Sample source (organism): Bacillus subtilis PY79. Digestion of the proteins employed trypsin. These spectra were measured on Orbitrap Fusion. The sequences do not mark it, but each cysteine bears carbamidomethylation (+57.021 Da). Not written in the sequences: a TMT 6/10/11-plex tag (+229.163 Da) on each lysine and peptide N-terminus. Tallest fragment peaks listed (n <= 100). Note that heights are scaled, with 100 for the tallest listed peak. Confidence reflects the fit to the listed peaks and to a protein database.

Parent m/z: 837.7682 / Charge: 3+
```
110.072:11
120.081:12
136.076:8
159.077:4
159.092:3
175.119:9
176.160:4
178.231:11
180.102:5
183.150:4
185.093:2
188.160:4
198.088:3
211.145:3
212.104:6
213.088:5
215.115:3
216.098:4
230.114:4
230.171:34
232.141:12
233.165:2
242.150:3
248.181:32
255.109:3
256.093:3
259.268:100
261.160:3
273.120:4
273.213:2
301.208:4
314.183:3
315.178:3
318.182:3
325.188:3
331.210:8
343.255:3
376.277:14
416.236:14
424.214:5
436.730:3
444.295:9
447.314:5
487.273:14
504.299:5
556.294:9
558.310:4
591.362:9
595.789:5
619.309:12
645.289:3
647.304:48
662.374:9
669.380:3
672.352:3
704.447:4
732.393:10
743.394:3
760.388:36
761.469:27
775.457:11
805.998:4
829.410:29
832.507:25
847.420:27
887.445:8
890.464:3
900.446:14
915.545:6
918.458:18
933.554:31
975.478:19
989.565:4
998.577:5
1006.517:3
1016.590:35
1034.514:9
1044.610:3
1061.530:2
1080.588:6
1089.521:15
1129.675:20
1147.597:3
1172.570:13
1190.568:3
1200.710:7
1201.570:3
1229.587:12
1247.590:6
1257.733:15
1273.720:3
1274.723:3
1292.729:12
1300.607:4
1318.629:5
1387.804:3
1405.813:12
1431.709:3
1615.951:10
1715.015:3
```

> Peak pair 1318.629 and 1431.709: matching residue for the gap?
The step is 113.080; leucine or isoleucine (L/I) has residue mass 113.084 and matches it.

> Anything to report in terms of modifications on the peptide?
Modified: yes (oxidation on M14).

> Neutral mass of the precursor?
2510.283 Da, the result of (m/z minus 1.00728) times 3.

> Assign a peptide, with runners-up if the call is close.
1. ADACISAGNTGALM[Oxidation]TAGLFIVGR, probability 0.99

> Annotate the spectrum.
{"immonium F": 120.081, "internal SA": 159.077, "y1": 175.119, "internal NT-H2O": 198.088, "internal TGA-H2O": 212.104, "y2-NH3": 215.115, "internal NT": 216.098, "internal TGA": 230.114, "whole tag": 230.171, "y2": 232.141, "internal LF-CO": 233.165, "internal GAL": 242.150, "internal GNT-H2O": 255.109, "internal LF": 261.160, "internal GNT": 273.120, "a1": 273.213, "b1": 301.208, "y3-NH3": 314.183, "internal GLF": 318.182, "y3": 331.210, "b2": 416.236, "y4": 444.295, "b3": 487.273, "y5": 591.362, "a4": 619.309, "b4": 647.304, "y6": 704.447, "a5": 732.393, "b5": 760.388, "y7": 761.469, "b6-H2O": 829.410, "y8": 832.507, "b6": 847.420, "a7": 890.464, "b7-H2O": 900.446, "y9-H2O": 915.545, "b7": 918.458, "y9": 933.554, "b8": 975.478, "y10-CH4SO": 1016.590, "a9": 1061.530, "y10": 1080.588, "b9": 1089.521, "y11-CH4SO": 1129.675, "b10-H2O": 1172.570, "b10": 1190.568, "y12-CH4SO": 1200.710, "b11-H2O": 1229.587, "b11": 1247.590, "y13-CH4SO": 1257.733, "b12-H2O": 1300.607, "b12": 1318.629, "b13": 1431.709}

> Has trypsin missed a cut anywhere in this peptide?
Missed sites: 0.

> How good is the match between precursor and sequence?
The computed m/z is 837.7681; the error is therefore +0.1 ppm.

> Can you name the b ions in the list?
b1, b2, b3, b4, b5, b6, b7, b8, b9, b10, b11, b12 and b13.

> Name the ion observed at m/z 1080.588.
The ion y10 accounts for m/z 1080.588: the last 10 residues (MTAGLFIVGR), charge 1+.